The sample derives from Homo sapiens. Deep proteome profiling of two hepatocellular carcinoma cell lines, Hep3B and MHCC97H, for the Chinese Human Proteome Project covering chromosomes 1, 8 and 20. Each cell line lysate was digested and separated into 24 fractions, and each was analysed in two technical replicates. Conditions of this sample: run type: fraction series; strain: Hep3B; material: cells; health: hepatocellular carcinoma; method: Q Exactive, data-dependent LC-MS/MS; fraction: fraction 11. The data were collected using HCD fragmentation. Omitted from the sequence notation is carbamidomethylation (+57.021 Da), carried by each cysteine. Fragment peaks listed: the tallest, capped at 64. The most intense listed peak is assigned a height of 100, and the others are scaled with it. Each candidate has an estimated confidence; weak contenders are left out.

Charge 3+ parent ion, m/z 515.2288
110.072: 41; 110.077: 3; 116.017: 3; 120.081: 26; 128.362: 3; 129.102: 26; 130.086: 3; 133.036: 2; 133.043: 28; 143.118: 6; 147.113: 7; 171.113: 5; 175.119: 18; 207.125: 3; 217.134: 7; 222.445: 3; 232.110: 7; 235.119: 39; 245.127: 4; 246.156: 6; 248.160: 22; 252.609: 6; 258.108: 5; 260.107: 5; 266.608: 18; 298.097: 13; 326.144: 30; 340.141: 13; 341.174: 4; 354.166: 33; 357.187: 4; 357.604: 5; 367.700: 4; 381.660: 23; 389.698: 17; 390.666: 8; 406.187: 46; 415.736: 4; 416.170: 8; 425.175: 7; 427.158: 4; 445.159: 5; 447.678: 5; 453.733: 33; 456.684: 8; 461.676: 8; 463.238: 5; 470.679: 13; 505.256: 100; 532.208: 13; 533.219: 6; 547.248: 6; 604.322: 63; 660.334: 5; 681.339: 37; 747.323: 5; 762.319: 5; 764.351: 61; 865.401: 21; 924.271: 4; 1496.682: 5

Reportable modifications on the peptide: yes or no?
No, there is none to report.

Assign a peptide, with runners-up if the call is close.
1. HPHCFTCVVCAR, probability 99%

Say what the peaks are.
| m/z | ion |
|---|---|
| 110.072 | immonium H |
| 120.081 | immonium F |
| 133.043 | immonium C(cam) |
| 175.119 | y_1 |
| 207.125 | a_2 |
| 232.110 | int. CV-CO |
| 235.119 | b_2 |
| 246.156 | y_2 |
| 260.107 | int. CV |
| 266.608 | b_4²⁺ |
| 298.097 | int. HC |
| 340.141 | b_5²⁺ |
| 354.166 | b_3-H2O |
| 381.660 | b_6-H2O²⁺ |
| 390.666 | b_6²⁺ |
| 406.187 | y_3 |
| 461.676 | b_7-H2O²⁺ |
| 470.679 | b_7²⁺ |
| 505.256 | y_4 |
| 532.208 | b_4 |
| 604.322 | y_5 |
| 747.323 | y_6-NH3 |
| 762.319 | b_6-H2O |
| 764.351 | y_6 |
| 865.401 | y_7 |

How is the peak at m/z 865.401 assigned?
The peak at m/z 865.401 is assigned to y_7, which represents the last 7 residues (TCVVCAR), charge 1+.

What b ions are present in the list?
b2, b4, b5, b6 and b7.